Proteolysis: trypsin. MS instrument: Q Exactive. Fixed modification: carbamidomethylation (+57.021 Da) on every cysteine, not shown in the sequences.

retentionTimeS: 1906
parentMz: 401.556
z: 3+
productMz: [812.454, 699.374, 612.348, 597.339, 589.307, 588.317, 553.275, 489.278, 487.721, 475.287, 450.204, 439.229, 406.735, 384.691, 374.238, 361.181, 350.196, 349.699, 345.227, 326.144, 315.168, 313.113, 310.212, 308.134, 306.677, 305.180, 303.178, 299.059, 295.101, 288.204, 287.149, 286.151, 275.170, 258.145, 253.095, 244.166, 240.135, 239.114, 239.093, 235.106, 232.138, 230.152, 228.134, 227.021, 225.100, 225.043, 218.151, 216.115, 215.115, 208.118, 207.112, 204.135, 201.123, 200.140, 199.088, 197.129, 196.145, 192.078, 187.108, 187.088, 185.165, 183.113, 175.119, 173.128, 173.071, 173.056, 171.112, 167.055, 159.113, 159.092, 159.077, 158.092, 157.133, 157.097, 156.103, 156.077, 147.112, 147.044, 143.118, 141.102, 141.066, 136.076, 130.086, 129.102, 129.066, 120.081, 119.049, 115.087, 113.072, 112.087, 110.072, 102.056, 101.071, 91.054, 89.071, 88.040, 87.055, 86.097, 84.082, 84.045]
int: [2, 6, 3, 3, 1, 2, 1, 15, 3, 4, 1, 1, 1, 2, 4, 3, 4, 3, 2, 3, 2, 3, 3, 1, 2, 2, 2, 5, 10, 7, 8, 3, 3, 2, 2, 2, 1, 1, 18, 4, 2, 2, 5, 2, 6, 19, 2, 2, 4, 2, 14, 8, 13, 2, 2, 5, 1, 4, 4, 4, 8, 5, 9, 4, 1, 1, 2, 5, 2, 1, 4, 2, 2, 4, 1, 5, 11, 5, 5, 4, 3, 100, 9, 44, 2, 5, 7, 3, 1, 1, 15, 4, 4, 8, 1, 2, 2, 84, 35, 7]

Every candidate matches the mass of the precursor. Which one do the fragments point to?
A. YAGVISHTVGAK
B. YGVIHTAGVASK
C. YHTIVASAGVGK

A, which is YAGVISHTVGAK. Match counts for b and y ions: 12 for A, 2 for B and 2 for C.

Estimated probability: 0.99
What each peak is:
- y1, 147.112
- y2, 218.151
- y3, 275.170
- y4, 374.238
- y5, 475.287
- y6, 612.348
- y6²⁺, 306.677
- y7, 699.374
- y7²⁺, 350.196
- y8, 812.454
- y8²⁺, 406.735
- b2, 235.106
- y1-H2O, 129.102
- y1-NH3, 130.086
- y2-H2O, 200.140
- y2-NH3, 201.123
- y3-NH3, 258.145
- a2, 207.112
- int(AG-CO), 101.071
- int(AG), 129.066
- int(GV), 157.097
- int(SH), 225.100
- int(AGV), 228.134
- int(HT), 239.114
- int(SHT-H2O), 308.134
- int(SHT), 326.144
- int(ISHT), 439.229
- immonium K-NH3, 84.082
- immonium L/I, 86.097
- immonium H, 110.072
- immonium Y, 136.076
- a2 isotope, 208.118